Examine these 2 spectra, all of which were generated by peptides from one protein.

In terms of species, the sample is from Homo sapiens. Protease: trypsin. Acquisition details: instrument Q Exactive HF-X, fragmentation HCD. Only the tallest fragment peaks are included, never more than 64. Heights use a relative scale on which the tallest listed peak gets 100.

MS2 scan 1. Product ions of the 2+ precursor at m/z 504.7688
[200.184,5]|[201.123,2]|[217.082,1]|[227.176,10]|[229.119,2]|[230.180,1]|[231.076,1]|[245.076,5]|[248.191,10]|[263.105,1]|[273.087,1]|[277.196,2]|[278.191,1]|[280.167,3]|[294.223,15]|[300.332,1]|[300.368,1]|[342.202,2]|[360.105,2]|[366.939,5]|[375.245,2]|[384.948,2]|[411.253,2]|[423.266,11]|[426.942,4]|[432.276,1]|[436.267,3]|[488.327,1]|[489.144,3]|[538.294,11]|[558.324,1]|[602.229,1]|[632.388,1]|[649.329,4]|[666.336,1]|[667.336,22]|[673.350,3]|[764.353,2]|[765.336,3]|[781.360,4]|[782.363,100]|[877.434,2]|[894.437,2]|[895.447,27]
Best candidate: LLDEDEIR[Label:13C(6)]
Confidence in the match: very strong
Assignments: internal LD-CO = 201.123, internal DE-CO = 217.082, b2 = 227.176, internal LD = 229.119, internal DE = 245.076, y2-NH3 = 277.196, y2 = 294.223, b3 = 342.202, internal DED = 360.105, y3 = 423.266, internal DEDE = 489.144, y4 = 538.294, y5-H2O = 649.329, y5 = 667.336, y6-H2O = 764.353, y6-NH3 = 765.336, y6 = 782.363, y7-H2O = 877.434, y7 = 895.447

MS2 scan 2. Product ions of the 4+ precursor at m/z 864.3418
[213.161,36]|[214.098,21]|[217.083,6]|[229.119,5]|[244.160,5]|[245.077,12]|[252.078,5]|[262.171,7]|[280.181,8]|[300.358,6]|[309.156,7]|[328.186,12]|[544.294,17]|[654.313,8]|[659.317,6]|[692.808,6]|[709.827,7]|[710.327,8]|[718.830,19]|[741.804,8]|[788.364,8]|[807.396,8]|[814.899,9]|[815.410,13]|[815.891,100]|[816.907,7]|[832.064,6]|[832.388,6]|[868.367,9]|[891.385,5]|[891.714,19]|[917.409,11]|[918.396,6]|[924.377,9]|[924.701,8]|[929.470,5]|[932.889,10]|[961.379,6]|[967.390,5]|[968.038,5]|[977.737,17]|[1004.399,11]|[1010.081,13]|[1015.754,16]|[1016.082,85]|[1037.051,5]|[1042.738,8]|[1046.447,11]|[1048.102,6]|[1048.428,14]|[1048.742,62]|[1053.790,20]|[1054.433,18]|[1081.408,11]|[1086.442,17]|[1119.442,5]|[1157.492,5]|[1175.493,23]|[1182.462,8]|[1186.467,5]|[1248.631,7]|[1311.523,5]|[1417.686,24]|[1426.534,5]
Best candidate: VLDEEGS[Phospho]ER[Label:13C(6)]EFDEDS[Phospho]DEK[Label:2H(4)]EEEEDTYEK[Label:2H(4)]
Confidence in the match: very strong
Assignments: b2 = 213.161, y2-H2O = 262.171, y2 = 280.181, b3 = 328.186, y4 = 544.294, y10^2+ = 654.313, y5 = 659.317, y11-H2O^2+ = 709.827, y11-NH3^2+ = 710.327, y11^2+ = 718.830, y6 = 788.364, y14-H3PO4^2+ = 868.367, y7 = 917.409, y15-H3PO4^2+ = 932.889, y8 = 1046.447, y25^3+ = 1081.408, y9-H2O = 1157.492, y9 = 1175.493, y22-NH3^2+ = 1426.534

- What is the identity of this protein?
  17S U2 SnRNP complex component HTATSF1 (HTATSF1, O43719).

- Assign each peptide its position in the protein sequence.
  LLDEDEIR (200-207), VLDEEGSEREFDEDSDEKEEEEDTYEK (610-636).

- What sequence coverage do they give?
  Residues covered: 35; residues in the protein: 755; coverage: 5%.